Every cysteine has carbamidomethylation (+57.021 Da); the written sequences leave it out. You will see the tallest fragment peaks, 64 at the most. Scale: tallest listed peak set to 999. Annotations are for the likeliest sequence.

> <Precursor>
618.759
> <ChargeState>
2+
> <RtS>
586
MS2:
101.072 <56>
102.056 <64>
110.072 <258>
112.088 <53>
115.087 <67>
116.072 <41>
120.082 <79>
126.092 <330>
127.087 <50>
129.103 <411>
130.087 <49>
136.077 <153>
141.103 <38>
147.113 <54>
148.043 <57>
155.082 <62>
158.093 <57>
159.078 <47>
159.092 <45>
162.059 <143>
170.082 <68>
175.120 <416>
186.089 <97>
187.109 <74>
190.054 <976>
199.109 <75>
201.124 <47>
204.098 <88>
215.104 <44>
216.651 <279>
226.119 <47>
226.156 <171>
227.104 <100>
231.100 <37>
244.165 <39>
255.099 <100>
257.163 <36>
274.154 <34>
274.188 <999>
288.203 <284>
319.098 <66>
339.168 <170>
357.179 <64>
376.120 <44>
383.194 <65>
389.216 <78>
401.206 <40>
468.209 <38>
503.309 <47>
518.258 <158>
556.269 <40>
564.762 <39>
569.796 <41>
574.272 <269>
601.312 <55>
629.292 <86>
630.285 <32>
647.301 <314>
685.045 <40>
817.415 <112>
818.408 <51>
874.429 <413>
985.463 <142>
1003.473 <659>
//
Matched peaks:
| m/z | ion |
|---|---|
| 175.120 | y1 |
| 274.188 | y2 |
| 389.216 | y3 |
| 518.258 | y4 |
| 647.301 | y5 |
| 190.054 | b1 |
| 319.098 | b2 |
| 376.120 | b3 |
| 158.093 | y1-NH3 |
| 257.163 | y2-NH3 |
| 629.292 | y5-H2O |
| 255.099 | b2-CH4SO |
| 162.059 | a1 |
| 102.056 | imm. E |
| 112.088 | imm. R-NH3 |
| 630.285 | y5-H2O isotope |
First choice: (ac)-M(ox)EGK(mal)EEDVR
Estimated probability: 99%
Monoisotopic mass: 1235.4976 Da; Share of listed intensity explained: 39%; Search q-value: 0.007; Residues whose order the peaks leave open: none

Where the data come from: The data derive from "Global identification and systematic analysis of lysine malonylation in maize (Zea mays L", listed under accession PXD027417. Sample from Zea mays. Urea extraction of leaf protein, TCA precipitation, trypsin digestion, high-pH reversed-phase fractionation, anti-malonyllysine antibody enrichment; EASY-nLC 1000 nanoLC with Q Exactive Plus, data-dependent MS/MS. Conditions of this sample: strain: Qingnong-11; material: young leaves; time: four-leaf stage; setting: greenhouse, 25 °C; extract: anti-malonyllysine antibody enrichment of tryptic peptides. Digestion of the proteins employed trypsin. Fragmentation by HCD; spectra measured on Q Exactive Plus.